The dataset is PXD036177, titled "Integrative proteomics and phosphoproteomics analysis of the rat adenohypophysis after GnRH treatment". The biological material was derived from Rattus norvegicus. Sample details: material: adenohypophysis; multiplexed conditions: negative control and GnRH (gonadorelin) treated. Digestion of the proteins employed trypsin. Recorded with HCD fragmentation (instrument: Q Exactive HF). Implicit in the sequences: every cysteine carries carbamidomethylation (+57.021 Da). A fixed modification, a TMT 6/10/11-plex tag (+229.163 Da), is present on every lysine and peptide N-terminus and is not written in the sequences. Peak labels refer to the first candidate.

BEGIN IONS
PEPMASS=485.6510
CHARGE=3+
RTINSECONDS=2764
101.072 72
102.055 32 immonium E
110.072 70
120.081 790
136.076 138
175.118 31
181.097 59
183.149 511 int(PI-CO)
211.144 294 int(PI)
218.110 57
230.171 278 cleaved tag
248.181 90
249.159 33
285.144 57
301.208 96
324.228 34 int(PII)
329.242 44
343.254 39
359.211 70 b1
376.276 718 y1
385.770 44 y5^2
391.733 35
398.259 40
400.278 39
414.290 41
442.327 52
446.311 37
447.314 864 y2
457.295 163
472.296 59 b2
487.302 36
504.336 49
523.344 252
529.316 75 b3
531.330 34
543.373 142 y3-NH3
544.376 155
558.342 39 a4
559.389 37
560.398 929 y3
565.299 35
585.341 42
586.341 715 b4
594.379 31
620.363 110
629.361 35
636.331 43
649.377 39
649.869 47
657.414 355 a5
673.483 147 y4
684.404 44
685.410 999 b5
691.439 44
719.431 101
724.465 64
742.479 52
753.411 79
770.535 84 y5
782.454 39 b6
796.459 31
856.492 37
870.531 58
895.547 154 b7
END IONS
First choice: ELGGVPIIAK (99%)
Modifications: only the fixed ones; Chemical formula: C62[13C]8H121N13[15N]2O17; Calculated monoisotopic mass: 1453.9274 Da; Explained intensity: 66%; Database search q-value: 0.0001; Protein match: Armadillo repeat-containing X-linked protein 1 (Armcx1, Q5U310); Position in protein: 253-262; Precursor neutral mass: 1453.931 Da; Stretches of unproven order: none